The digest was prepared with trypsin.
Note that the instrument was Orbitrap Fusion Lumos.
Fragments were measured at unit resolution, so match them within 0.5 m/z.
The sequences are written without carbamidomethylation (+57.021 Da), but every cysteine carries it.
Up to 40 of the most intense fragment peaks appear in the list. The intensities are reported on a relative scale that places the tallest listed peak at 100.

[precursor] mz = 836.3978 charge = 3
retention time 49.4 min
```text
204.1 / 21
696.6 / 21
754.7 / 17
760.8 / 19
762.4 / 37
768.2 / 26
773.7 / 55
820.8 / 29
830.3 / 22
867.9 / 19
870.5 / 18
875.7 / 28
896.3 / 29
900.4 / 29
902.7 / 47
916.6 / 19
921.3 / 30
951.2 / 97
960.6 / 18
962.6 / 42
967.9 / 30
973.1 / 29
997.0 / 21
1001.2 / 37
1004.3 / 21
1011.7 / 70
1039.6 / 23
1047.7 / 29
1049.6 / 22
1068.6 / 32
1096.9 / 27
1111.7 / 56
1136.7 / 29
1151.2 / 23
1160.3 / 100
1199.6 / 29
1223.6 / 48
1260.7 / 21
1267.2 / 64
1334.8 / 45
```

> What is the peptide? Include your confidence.
STPSLSMYSDSKSSSSLYQQAPR
Certainty: very strong

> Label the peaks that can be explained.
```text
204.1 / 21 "n/a"
696.6 / 21 "n/a"
754.7 / 17 "n/a"
760.8 / 19 "n/a"
762.4 / 37 "y6"
768.2 / 26 "n/a"
773.7 / 55 "b15++"
820.8 / 29 "y15++"
830.3 / 22 "n/a"
867.9 / 19 "n/a"
870.5 / 18 "n/a"
875.7 / 28 "y7"
896.3 / 29 "n/a"
900.4 / 29 "n/a"
902.7 / 47 "y16++"
916.6 / 19 "n/a"
921.3 / 30 "n/a"
951.2 / 97 "n/a"
960.6 / 18 "n/a"
962.6 / 42 "y8"
967.9 / 30 "y17++"
973.1 / 29 "n/a"
997.0 / 21 "n/a"
1001.2 / 37 "n/a"
1004.3 / 21 "n/a"
1011.7 / 70 "y18++"
1039.6 / 23 "n/a"
1047.7 / 29 "n/a"
1049.6 / 22 "y9"
1068.6 / 32 "n/a"
1096.9 / 27 "n/a"
1111.7 / 56 "y20++"
1136.7 / 29 "y10"
1151.2 / 23 "y21-H2O++"
1160.3 / 100 "y21++"
1199.6 / 29 "n/a"
1223.6 / 48 "y11"
1260.7 / 21 "n/a"
1267.2 / 64 "n/a"
1334.8 / 45 "n/a"
```

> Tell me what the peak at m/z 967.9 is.
m/z 967.9 is labelled y17++, which refers to the last 17 residues (MYSDSKSSSSLYQQAPR), charge 2+.

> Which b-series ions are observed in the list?
b15.

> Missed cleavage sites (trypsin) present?
It contains 1, located after K12.

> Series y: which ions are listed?
y6, y7, y8, y9, y10, y11, y15, y16, y17, y18, y20 and y21.